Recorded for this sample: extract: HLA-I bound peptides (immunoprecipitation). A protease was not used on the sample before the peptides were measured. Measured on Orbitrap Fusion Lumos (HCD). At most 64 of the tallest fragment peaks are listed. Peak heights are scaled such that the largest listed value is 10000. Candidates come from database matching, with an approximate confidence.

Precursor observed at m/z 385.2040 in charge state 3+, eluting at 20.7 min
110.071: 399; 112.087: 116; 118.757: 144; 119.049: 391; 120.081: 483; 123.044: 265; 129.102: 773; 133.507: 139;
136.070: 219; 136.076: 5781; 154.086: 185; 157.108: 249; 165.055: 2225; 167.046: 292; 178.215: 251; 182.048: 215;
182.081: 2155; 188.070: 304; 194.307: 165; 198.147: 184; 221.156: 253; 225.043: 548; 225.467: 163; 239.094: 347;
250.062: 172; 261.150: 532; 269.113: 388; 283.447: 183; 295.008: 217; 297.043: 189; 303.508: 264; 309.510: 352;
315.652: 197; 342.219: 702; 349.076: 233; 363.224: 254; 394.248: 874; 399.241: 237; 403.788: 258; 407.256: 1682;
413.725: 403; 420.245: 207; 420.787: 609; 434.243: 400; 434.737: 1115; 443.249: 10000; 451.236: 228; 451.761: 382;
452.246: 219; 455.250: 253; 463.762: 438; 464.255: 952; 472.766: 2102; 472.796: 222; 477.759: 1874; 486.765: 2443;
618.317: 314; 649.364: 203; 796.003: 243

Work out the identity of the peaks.
182.081 y1 +Y
269.113 y2 +S
221.156 b3^2 +RKR
342.219 b5^2 +LE
443.249 b7^2 +SD
486.765 b8^2 +S
434.243 b7-H2O^2
434.737 b7-NH3^2
477.759 b8-H2O^2
112.087 imm. R-NH3
136.076 imm. Y

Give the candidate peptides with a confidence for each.
RKRLESDSY
Probability: 0.98
Not ruled out: nothing close

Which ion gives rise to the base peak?
m/z 443.249, ion b7^2, the first 7 residues (RKRLESD), charge 2+.

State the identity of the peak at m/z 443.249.
That's b7^2 at m/z 443.249, in other words the first 7 residues (RKRLESD), charge 2+.

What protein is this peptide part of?
Ral GTPase-activating protein subunit beta (RALGAPB, Q86X10), residues 1444 to 1452.